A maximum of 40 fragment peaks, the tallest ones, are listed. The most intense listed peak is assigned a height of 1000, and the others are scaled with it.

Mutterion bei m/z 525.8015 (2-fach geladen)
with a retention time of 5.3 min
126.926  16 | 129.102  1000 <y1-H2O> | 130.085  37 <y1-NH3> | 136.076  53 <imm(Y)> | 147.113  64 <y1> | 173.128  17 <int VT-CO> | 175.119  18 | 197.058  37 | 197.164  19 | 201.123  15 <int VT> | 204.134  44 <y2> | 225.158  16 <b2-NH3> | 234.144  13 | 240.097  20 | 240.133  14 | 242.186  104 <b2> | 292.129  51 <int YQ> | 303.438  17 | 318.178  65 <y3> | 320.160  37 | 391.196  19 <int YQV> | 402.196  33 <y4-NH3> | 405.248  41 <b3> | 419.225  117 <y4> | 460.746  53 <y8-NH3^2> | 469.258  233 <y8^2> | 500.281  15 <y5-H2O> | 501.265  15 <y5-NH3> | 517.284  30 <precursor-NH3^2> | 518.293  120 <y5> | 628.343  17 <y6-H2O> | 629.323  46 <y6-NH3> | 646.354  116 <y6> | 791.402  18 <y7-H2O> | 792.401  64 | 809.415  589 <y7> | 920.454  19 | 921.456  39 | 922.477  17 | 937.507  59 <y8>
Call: IKYQVTNGK (99%)
Modified residues: none
Molecular formula: C47H79N13O14
Mass error: +1.4 ppm
Share of listed intensity explained: 90%
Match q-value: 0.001
Residues whose order the peaks leave open: none

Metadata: Proteins were subjected to digestion with trypsin. The technique used to fragment the peptides was HCD.